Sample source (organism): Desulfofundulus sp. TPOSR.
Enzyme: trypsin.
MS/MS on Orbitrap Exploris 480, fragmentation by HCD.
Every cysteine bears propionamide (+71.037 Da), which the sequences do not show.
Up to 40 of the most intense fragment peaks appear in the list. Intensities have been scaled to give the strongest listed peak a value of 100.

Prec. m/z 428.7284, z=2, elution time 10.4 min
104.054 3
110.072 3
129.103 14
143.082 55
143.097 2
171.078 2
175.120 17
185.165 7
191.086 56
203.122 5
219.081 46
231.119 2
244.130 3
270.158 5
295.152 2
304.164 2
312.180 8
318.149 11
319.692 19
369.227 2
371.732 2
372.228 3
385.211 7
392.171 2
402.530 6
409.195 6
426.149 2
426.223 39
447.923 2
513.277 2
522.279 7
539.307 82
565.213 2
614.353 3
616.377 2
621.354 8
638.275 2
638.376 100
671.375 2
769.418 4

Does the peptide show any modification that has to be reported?
Nope.

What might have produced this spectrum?
1. SMVINHR | 99%

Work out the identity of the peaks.
175.120: y(1)+, 312.180: y(2)+, 426.223: y(3)+, 539.307: y(4)+, 270.158: y(4)++, 638.376: y(5)+, 319.692: y(5)++, 769.418: y(6)+, 385.211: y(6)++, 219.081: b(2)+, 318.149: b(3)+, 295.152: y(2)-NH3+, 409.195: y(3)-NH3+, 522.279: y(4)-NH3+, 621.354: y(5)-NH3+, 191.086: a(2)+, 203.122: internal-MV-CO, 231.119: internal-MV, 104.054: imm. M, 110.072: imm. H

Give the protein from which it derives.
Tungsten cofactor oxidoreducase radical SAM maturase (SAMN02745219_02400, A0A1M6IQS3, Desulfofundulus thermosubterraneus), residues 298 to 304.

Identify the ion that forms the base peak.
m/z 638.376 is due to y(5)+, that is, the last 5 residues (VINHR), charge 1+.

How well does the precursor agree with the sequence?
By calculation the m/z is 428.7265, which means an error of +4.4 ppm.

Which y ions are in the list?
y1, y2, y3, y4, y5 and y6.